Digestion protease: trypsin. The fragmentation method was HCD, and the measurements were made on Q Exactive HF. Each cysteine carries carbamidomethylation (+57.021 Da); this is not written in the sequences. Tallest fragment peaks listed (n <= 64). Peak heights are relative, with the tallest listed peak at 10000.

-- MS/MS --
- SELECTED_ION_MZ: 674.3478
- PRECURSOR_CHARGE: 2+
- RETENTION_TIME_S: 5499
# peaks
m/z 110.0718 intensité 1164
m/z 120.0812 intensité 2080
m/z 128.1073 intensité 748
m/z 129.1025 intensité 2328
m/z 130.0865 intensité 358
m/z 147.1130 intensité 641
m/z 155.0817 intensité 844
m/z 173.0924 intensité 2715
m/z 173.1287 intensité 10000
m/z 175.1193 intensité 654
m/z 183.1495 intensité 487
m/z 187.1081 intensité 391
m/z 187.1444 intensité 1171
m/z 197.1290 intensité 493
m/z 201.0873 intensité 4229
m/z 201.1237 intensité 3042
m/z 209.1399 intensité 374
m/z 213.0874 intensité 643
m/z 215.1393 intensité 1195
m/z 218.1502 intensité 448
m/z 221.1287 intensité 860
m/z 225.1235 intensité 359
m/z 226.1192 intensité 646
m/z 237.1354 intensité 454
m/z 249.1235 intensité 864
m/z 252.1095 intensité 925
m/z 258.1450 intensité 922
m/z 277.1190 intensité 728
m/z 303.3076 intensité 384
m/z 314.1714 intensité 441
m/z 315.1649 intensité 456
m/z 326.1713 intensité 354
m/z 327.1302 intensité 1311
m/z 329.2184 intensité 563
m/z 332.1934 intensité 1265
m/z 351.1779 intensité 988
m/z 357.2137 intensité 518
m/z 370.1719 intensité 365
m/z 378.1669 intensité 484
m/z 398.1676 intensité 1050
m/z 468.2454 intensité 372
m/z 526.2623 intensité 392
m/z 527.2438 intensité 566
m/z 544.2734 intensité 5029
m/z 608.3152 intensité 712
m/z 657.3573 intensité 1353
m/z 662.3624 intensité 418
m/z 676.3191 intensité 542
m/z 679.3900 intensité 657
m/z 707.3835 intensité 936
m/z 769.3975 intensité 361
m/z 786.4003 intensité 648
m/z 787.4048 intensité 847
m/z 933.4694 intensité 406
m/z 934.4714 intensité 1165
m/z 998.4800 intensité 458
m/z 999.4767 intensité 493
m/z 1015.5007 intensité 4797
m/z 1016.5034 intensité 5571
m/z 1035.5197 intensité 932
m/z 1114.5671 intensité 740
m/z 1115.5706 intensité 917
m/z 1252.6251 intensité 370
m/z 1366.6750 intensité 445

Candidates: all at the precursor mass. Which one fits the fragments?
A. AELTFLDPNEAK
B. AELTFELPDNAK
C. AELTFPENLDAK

Candidate B: AELTFELPDNAK.

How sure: almost certain, 99%
Ions assigned: immonium F = 120.0812; y1-H2O = 129.1025; y1-NH3 = 130.0865; y1 = 147.1130; a2 = 173.0924; b2 = 201.0873; y2-NH3 = 201.1237; y2 = 218.1502; b3 = 314.1714; y3-NH3 = 315.1649; LPD internal = 326.1713; PDN internal = 327.1302; y3 = 332.1934; TFE internal = 378.1669; PDNA internal = 398.1676; y5-H2O = 526.2623; y5-NH3 = 527.2438; y5 = 544.2734; y6 = 657.3573; y7 = 786.4003; y8 = 933.4694; b9-H2O = 998.4800; b9-H2O+i = 999.4767; b9 = 1016.5034